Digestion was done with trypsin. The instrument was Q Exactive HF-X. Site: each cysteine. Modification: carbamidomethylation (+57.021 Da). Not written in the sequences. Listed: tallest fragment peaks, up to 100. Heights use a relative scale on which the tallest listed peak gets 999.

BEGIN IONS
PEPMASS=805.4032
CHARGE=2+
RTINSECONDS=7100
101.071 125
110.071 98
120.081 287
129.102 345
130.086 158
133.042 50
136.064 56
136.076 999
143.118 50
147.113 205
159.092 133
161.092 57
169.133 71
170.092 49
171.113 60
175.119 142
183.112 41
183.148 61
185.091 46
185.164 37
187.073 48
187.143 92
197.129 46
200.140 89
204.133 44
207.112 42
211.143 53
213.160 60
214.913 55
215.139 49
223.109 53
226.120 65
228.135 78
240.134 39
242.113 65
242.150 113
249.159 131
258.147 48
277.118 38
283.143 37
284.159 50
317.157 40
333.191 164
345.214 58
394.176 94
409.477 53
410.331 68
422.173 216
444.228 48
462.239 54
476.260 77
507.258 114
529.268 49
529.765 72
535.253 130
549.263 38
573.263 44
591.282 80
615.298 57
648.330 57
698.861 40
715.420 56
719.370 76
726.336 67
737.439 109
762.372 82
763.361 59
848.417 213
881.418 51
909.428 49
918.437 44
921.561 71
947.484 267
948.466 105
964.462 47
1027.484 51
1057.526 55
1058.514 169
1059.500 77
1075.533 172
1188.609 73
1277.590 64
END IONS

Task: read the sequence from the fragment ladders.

Given a precursor m/z of 805.4032 and a charge of 2+, the neutral mass equals 1608.792 Da.

The y series is read from the C-terminus and starts from water plus a proton (19.018):
y1 147.113: +128.095 = K
y2 333.191: +186.078 = W
y3 462.239: +129.048 = E
y4 591.282: +129.043 = E
y5 719.370: +128.088 = K
y6 848.417: +129.047 = E
y7 947.484: +99.067 = V
y8 1075.533: +128.049 = Q
y9 1188.609: +113.076 = L/I
Remaining mass between the last y ion and MH+: 421.19 = unidentified residues

b series (read from the N-terminus; start 1.007, a proton):
b? 422.173: +421.166 = unidentified residues
b? 535.253: +113.080 = L/I
b? 762.372: +227.119 = a gap that may be A + R, or L/I + N, or Q + V (this step gives no order)
b? 1277.590: +515.218 = unidentified residues
MH+ - H2O - last b ion: 314.20 = unidentified residues

The steps fix [421.166]LQVEKEEWK, where a mass stands for residues that they leave open. Read L as L or I.

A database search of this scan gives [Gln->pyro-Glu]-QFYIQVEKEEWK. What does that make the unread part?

The gap of 421.166 is [Gln->pyro-Glu]-QFY, calculated 421.164.
Peptide mass: 1608.782 Da (calculated).

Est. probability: 0.90
Peaks accounted for: [(101.071, "imm Q"), (120.081, "imm F"), (129.102, "y1-H2O"), (130.086, "y1-NH3"), (136.076, "imm Y"), (147.113, "y1"), (159.092, "imm W"), (200.140, "internal QV-CO"), (228.135, "internal QV"), (242.150, "internal IQ"), (333.191, "y2"), (394.176, "a3"), (422.173, "b3"), (444.228, "y3-H2O"), (462.239, "y3"), (507.258, "a4"), (529.268, "y8-H2O²⁺"), (529.765, "y8-NH3²⁺"), (535.253, "b4"), (573.263, "y4-H2O"), (591.282, "y4"), (719.370, "y5"), (762.372, "b6"), (848.417, "y6"), (947.484, "y7"), (1057.526, "y8-H2O"), (1058.514, "y8-NH3"), (1075.533, "y8"), (1188.609, "y9"), (1277.590, "b10")]